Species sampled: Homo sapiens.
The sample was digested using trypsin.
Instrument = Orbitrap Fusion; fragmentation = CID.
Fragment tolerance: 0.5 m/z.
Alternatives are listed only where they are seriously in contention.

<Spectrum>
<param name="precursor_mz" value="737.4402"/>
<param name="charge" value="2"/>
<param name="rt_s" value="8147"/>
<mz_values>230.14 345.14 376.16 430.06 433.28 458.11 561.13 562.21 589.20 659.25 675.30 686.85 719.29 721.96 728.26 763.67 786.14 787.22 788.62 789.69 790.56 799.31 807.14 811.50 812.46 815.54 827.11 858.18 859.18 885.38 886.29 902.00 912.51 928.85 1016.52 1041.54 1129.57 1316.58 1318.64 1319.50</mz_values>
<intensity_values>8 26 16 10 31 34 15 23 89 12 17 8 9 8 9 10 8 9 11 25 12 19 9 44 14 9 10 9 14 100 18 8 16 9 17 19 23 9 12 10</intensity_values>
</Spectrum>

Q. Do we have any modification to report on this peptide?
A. Yes, the peptide bears a TMT 6/10/11-plex tag on the N-terminus and a TMT 6/10/11-plex tag on K9.

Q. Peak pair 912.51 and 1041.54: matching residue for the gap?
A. The gap is 129.03, which matches glutamate (E), residue mass 129.04.

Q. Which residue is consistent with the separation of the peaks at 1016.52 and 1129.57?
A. Observed 113.05, residue mass 113.08, matched to leucine or isoleucine (L/I).

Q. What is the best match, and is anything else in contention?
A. {"(tmt)-DLMPLLEGK(tmt)": "confident"}

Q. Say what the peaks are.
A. 345.14: b1 | 376.16: y1 | 430.06: a2 | 433.28: y2 | 458.11: b2 | 561.13: a3 | 562.21: y3 | 589.20: b3 | 675.30: y4 | 728.26: precursor-H2O^2+ | 799.31: b5 | 885.38: y6 | 886.29: y6 13C | 912.51: b6 | 1016.52: y7 | 1041.54: b7 | 1129.57: y8

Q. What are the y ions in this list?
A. y1, y2, y3, y4, y6, y7 and y8.